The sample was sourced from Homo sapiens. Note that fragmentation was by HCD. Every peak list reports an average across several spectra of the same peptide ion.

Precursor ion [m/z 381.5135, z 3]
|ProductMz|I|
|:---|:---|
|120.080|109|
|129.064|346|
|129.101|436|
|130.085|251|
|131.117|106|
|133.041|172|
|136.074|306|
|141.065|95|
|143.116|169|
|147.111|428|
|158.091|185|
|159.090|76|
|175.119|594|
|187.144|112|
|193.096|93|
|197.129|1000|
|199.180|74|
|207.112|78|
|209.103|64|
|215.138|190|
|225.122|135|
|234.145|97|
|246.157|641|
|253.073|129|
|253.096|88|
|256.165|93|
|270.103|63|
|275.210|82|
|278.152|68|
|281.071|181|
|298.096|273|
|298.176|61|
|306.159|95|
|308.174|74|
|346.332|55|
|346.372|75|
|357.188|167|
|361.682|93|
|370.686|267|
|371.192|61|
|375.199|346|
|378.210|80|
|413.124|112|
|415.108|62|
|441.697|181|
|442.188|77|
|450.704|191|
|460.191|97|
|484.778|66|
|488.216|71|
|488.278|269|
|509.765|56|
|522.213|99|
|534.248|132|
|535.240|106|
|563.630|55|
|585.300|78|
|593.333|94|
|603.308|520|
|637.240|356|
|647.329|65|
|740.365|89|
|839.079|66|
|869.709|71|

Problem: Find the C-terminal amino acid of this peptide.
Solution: Arginine, written R.

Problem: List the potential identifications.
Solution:
* EIC[Carbamidomethyl]HDLEAR (prob. 0.99)

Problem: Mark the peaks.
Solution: [(175.119, "y1"), (246.157, "y2"), (375.199, "y3"), (488.278, "y4"), (603.308, "y5"), (740.365, "y6"), (370.686, "y6^2+"), (450.704, "y7^2+"), (158.091, "y1-NH3"), (357.188, "y3-H2O"), (585.300, "y5-H2O"), (361.682, "y6-H2O^2+"), (441.697, "y7-H2O^2+"), (442.188, "y7-NH3^2+"), (225.122, "b2-H2O"), (522.213, "b4-H2O"), (637.240, "b5-H2O"), (215.138, "a2"), (253.096, "internal HD"), (270.103, "internal C[Carbamidomethyl]H-CO"), (298.096, "internal C[Carbamidomethyl]H"), (413.124, "internal C[Carbamidomethyl]HD"), (133.041, "imm C(cam)"), (371.192, "y6^2+ 13C")]

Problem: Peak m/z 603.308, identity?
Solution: The signal at m/z 603.308 corresponds to y5, namely the last 5 residues (DLEAR), charge 1+.

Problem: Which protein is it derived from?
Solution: Myosin-9 (MYH9, P35579), residues 915 to 923.

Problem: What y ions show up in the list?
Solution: y1, y2, y3, y4, y5, y6 and y7.